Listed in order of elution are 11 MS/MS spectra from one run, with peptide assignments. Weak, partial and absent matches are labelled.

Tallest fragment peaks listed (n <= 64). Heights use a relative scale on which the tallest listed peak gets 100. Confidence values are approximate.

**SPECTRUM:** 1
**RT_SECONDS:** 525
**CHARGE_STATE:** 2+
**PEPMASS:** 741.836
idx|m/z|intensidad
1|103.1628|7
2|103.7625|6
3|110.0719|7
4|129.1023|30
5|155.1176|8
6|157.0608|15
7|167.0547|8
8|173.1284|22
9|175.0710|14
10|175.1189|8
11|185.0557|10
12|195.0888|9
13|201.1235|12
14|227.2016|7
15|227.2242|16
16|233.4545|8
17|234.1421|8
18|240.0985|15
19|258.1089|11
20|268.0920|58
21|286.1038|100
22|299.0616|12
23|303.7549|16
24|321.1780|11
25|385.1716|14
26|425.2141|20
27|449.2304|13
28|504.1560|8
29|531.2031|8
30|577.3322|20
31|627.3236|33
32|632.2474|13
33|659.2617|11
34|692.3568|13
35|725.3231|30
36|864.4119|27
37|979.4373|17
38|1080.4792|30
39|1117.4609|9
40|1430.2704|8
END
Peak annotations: none
Assignment: unassigned

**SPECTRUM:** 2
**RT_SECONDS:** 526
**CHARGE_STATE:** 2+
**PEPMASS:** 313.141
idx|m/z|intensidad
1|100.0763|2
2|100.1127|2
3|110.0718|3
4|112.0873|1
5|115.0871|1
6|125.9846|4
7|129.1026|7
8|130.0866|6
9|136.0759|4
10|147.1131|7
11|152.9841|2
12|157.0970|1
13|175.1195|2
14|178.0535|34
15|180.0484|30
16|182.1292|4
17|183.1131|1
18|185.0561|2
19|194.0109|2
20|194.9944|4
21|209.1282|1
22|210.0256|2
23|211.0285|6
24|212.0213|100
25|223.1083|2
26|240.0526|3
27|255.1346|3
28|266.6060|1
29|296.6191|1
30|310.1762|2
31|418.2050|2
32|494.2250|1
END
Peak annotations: none
Assignment: no confident match

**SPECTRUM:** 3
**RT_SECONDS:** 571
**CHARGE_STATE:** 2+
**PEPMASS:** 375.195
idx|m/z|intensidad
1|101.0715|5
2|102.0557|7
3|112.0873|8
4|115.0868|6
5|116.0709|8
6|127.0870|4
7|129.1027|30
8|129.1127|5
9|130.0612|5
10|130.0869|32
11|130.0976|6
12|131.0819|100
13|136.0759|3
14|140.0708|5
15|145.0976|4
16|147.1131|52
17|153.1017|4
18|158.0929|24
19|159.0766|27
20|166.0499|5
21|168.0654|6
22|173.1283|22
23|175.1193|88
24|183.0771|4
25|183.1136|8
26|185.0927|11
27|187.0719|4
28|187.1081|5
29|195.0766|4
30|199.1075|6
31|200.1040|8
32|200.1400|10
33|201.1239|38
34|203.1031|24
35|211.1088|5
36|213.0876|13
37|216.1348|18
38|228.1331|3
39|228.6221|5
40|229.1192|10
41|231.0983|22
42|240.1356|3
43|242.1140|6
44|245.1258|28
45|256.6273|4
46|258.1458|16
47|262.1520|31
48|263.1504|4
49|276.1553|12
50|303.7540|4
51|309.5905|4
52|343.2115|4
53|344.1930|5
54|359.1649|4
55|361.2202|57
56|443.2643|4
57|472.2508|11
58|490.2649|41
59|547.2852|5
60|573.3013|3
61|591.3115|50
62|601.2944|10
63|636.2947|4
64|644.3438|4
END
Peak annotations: 175.1193: y1, 262.1520: y2, 361.2202: y3, 490.2649: y4, 591.3115: y5, 159.0766: b2, 158.0929: y1-17, 245.1258: y2-17, 343.2115: y3-18, 344.1930: y3-17, 472.2508: y4-18, 573.3013: y5-18, 644.3438: y6-18, 242.1140: b3-18, 131.0819: a2, 187.1081: internal-VS, 201.1239: internal-EV-28, 203.1031: internal-TE-28, 211.1088: internal-EV-18, 213.0876: internal-TE-18, 229.1192: internal-EV, 231.0983: internal-TE, 102.0557: immonium E, 112.0873: immonium R-17, 129.1127: immonium R
Assignment: SATEVSR
Assignment confidence: good, 90%
Runners-up: nothing close
Backbone bonds with an ion: 5 of 6

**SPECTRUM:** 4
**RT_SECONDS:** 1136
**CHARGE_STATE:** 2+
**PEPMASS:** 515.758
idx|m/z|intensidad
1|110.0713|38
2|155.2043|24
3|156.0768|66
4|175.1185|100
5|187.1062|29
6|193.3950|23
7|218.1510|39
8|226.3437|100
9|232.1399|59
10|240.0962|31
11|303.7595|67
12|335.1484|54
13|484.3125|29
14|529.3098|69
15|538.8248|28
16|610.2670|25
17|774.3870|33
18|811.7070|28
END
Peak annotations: none
Assignment: no peptide assigned

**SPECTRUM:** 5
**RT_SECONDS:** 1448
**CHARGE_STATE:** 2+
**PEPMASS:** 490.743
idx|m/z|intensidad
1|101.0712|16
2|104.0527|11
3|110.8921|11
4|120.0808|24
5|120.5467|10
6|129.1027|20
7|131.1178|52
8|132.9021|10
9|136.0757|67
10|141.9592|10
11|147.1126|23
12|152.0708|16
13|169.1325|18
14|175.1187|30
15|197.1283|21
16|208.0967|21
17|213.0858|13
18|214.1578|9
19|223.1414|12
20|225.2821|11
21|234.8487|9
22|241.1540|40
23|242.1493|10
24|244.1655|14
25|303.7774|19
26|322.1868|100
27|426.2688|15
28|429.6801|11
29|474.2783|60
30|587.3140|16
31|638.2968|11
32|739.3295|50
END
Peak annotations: 175.1187: y1, 322.1868: y2, 739.3295: y6, 242.1493: b2, 214.1578: a2, 101.0712: immonium Q, 120.0808: immonium F
Assignment: LQTSNDFR
Assignment confidence: fair, 65%
Runners-up: nothing close

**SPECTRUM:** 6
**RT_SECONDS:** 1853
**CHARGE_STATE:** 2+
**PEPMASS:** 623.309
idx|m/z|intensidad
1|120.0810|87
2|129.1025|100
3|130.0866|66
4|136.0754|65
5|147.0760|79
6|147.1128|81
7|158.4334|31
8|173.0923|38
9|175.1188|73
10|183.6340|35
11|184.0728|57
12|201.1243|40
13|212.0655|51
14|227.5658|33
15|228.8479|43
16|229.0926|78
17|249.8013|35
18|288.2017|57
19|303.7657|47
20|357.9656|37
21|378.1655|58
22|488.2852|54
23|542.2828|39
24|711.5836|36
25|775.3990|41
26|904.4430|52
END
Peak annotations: 175.1188: y1, 288.2017: y2, 488.2852: y4, 775.3990: y7, 904.4430: y8, 229.0926: b2, 212.0655: b2-17
Assignment: NNLEATDAEIR
Assignment confidence: good, 95%
Runners-up: nothing close
Backbone bonds with an ion: 6 of 10

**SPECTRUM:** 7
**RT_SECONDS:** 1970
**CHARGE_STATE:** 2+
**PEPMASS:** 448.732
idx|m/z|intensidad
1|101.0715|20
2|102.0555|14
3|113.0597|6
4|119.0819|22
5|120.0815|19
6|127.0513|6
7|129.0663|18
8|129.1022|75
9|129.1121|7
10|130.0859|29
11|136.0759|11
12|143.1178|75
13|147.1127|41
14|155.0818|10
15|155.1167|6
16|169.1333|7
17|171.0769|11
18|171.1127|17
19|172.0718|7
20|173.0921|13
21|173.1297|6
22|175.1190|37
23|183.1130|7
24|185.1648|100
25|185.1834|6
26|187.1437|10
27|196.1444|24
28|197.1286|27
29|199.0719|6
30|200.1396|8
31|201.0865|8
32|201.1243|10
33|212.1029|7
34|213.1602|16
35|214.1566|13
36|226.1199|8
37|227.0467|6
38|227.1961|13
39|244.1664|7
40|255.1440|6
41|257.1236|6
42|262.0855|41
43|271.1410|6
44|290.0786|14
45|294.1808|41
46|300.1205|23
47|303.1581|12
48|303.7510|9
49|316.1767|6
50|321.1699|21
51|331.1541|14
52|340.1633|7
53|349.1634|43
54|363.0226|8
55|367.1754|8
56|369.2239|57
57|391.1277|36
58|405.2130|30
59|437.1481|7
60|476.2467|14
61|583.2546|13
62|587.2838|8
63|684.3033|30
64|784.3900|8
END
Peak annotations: 147.1127: y1, 294.1808: y2, 583.2546: y4, 684.3033: y5, 213.1602: b2, 129.1022: y1-18, 130.0859: y1-17, 405.2130: y3-18, 185.1648: a2, 391.1277: internal-TC(+57.02)E, 437.1481: internal-C(+57.02)EF, 102.0555: immonium E, 120.0815: immonium F
Assignment: LVTC(+57.02)EFK
Assignment confidence: tentative, 60%
Runners-up: nothing close

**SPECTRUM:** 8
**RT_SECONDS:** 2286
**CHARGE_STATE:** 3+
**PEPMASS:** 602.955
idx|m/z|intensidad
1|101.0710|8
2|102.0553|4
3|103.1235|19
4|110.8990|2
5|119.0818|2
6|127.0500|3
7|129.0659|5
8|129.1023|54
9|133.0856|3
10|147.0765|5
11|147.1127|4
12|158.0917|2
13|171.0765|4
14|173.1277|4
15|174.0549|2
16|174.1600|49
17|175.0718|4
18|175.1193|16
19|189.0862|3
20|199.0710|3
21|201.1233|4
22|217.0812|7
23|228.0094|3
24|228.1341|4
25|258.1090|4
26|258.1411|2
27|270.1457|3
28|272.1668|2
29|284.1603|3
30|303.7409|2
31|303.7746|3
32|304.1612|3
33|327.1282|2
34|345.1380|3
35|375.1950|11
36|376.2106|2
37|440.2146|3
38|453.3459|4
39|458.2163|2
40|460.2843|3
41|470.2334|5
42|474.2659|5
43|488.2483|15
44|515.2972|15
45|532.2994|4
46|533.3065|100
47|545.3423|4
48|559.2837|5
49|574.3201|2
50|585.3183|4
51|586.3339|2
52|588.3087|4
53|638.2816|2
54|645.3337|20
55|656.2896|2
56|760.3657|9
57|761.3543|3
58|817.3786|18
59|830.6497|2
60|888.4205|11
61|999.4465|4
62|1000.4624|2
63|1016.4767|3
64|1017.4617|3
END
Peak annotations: none
Assignment: unassigned

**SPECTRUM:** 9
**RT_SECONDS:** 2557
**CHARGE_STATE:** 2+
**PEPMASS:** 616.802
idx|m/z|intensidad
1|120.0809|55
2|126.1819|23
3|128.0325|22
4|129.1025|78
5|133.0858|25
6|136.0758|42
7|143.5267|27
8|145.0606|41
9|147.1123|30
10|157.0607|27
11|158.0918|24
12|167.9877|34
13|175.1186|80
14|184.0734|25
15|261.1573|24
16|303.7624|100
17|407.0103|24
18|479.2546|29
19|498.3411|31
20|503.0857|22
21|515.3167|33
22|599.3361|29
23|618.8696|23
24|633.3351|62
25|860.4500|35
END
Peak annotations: none
Assignment: unidentified

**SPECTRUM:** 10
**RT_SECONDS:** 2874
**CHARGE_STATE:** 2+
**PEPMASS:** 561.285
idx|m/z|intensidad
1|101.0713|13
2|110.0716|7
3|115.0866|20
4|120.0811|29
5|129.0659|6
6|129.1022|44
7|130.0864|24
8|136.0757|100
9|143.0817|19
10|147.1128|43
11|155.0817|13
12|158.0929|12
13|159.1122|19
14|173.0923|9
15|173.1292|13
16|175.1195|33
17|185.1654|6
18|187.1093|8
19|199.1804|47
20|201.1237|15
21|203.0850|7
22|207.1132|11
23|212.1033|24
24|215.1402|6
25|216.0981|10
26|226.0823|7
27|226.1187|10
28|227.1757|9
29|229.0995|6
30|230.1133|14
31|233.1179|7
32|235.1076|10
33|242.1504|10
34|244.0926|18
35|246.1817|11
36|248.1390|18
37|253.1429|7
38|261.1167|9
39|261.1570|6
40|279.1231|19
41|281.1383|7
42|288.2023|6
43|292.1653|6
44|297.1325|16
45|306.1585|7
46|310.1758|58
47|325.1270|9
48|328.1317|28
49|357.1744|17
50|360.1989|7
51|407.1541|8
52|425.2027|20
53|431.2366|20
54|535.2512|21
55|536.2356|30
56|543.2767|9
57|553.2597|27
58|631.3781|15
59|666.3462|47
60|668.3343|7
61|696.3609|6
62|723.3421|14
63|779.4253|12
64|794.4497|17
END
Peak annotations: none
Assignment: no confident match

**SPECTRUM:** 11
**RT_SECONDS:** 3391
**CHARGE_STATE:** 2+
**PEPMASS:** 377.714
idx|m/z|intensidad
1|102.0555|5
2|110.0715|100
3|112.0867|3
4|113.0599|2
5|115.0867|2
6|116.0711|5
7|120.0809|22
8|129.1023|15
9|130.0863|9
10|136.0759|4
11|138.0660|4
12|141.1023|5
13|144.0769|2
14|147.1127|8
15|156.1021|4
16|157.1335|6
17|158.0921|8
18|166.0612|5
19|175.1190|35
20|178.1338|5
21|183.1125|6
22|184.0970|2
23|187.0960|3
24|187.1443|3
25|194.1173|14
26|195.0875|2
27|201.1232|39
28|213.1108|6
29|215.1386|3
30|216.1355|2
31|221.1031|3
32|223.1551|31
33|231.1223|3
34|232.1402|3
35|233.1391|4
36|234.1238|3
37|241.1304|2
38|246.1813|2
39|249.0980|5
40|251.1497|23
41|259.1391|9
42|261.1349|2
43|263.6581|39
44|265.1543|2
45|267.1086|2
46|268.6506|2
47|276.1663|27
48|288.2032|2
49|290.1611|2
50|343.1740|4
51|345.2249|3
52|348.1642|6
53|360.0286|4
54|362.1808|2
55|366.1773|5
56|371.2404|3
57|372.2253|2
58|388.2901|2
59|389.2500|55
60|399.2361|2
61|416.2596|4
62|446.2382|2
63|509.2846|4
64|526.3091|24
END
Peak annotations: none
Assignment: unassigned

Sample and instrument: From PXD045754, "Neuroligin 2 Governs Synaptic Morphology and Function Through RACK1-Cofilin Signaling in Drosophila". Species: Drosophila melanogaster. Recorded for this sample: extract: affinity pull-down. enzyme=trypsin. These are HCD spectra acquired on Q Exactive.